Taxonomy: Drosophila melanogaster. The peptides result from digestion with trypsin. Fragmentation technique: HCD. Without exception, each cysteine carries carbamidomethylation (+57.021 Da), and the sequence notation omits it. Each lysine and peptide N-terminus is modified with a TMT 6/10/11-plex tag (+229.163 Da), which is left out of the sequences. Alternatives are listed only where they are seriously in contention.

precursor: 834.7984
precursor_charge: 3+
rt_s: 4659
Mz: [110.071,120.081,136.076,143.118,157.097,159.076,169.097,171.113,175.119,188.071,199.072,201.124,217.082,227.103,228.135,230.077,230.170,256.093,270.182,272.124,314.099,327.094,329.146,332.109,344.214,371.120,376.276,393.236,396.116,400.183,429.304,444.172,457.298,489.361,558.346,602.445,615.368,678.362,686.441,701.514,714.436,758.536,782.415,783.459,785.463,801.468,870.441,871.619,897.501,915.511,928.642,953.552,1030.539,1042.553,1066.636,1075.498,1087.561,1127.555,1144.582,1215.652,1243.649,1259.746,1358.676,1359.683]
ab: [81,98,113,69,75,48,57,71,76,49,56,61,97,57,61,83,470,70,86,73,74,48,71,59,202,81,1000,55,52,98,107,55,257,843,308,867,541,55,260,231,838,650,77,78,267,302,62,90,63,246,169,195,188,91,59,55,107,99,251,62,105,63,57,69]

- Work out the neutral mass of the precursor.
  By the relation M = (m/z − 1.00728) × 3, M is 2501.373 Da.

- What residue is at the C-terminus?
  Lysine, written K.

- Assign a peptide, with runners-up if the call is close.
    NITGVSNN[+0.9840]GGVDDTGLGVLIK: 99%

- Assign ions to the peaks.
  376.28  y1
489.36  y2
602.45  y3
701.51  y4
758.54  y5
871.62  y6
928.64  y7
1259.75  y10
344.21  b1
457.30  b2
558.35  b3
615.37  b4
714.44  b5
801.47  b6
915.51  b7
1030.54  b8
1087.56  b9
1144.58  b10
1243.65  b11
1358.68  b12
783.46  b6-H2O
897.50  b7-H2O
1127.56  b10-NH3
429.30  a2
686.44  a5
1215.65  a11
143.12  GL-CO internal
157.10  GV internal
159.08  TG internal
171.11  GL internal
199.07  DT-H2O internal
217.08  DT internal
228.14  GLG internal
230.08  NN[+0.9840] internal
270.18  LGV internal
272.12  GVD internal
314.10  DDT-H2O internal
329.15  N[+0.9840]GGV internal
332.11  DDT internal
230.17  cleaved tag
1359.68  b12 M+1